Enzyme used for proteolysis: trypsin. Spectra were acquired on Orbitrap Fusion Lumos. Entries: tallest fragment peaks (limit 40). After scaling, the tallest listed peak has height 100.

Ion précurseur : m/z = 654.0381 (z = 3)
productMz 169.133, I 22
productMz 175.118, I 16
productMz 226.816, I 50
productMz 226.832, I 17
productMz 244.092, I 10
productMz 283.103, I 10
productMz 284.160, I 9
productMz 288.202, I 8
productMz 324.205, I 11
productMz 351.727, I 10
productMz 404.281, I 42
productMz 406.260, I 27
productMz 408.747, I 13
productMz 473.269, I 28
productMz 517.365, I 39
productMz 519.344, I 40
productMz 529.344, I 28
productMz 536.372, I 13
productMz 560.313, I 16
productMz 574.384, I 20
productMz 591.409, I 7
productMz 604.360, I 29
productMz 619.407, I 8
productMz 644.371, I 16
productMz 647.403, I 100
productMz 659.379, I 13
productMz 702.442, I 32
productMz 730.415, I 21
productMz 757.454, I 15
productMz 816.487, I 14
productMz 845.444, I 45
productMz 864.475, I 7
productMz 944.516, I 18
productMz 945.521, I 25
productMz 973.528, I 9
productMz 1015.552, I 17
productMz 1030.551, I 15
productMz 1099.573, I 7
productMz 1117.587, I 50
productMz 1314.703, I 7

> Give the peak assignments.
y1 +R = 175.118, y2 +L = 288.202, y4 +LQ = 529.344, y5 +D = 644.371, y6 +I = 757.454, y8 +SE = 973.528, y9 +G = 1030.551, y10 +S = 1117.587, b1 +(tmtpro)-T = 406.260, b2 +L = 519.344, b3 +Q = 647.403, y10-H2O = 1099.573, a3 = 619.407, internal-PVS = 284.160

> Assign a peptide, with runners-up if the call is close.
(tmtpro)-TLQPVSGSEIDLQLR
ID confidence: 0.99
Alternative assignments: -
Apparently also in the isolation window: (tmtpro)-VIGQNEAVDAVSNAIR (3+), giving b2 = 517.365, y5 = 560.313, b3 = 574.384, y6 = 659.379, b4 = 702.442, y7 = 730.415, b5 = 816.487, y8 = 845.444, y9 = 944.516, y10 = 1015.552